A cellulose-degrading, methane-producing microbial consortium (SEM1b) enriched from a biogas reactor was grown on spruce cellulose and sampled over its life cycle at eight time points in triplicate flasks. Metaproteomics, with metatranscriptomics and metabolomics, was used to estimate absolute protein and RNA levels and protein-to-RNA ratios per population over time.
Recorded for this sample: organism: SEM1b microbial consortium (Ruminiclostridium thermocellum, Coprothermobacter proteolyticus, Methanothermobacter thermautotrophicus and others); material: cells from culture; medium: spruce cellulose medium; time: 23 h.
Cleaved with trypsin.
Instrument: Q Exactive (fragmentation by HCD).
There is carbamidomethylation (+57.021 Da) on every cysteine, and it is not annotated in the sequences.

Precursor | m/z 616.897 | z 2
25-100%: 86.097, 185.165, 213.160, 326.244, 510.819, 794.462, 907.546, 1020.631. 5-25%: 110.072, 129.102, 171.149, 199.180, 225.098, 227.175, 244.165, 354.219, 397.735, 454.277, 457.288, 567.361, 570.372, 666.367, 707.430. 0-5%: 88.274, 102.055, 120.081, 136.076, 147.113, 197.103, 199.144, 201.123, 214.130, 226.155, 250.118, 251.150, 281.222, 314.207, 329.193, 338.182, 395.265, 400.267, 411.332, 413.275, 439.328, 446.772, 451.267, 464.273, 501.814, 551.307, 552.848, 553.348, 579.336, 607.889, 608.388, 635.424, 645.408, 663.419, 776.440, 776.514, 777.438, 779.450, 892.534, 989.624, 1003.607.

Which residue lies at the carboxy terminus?
K, that is, lysine.

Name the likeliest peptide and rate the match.
VILISHLGRPK (confident, 99%)

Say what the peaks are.
* 86.097 = immonium L/I
* 110.072 = immonium H
* 129.102 = y1-18
* 147.113 = y1
* 185.165 = a2
* 197.103 = internal-SH-28
* 199.180 = internal-IL-28
* 201.123 = internal-IS
* 213.160 = b2
* 214.130 = internal-GR
* 225.098 = internal-SH
* 226.155 = y2-18
* 227.175 = internal-IL
* 244.165 = y2
* 251.150 = internal-HL
* 314.207 = internal-LIS
* 326.244 = b3
* 338.182 = internal-ISH
* 354.219 = y6^2
* 397.735 = y7^2
* 400.267 = y3
* 411.332 = a4
* 439.328 = b4
* 451.267 = internal-LISH
* 454.277 = y8^2
* 457.288 = y4
* 464.273 = internal-HLGR
* 501.814 = y9-18^2
* 510.819 = y9^2
* 553.348 = y5-17
* 567.361 = y10^2
* 570.372 = y5
* 607.889 = parent-18^2
* 608.388 = parent-18^2 isotope
* 635.424 = a6
* 645.408 = b6-18
* 663.419 = b6
* 707.430 = y6
* 777.438 = y7-17
* 794.462 = y7
* 907.546 = y8
* 989.624 = b9
* 1003.607 = y9-17
* 1020.631 = y9

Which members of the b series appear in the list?
b2, b3, b4, b6 and b9.

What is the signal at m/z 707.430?
The peak at m/z 707.430 is y6: the last 6 residues (HLGRPK), charge 1+.

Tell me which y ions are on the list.
y1, y2, y3, y4, y5, y6, y7, y8, y9 and y10.

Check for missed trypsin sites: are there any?
None.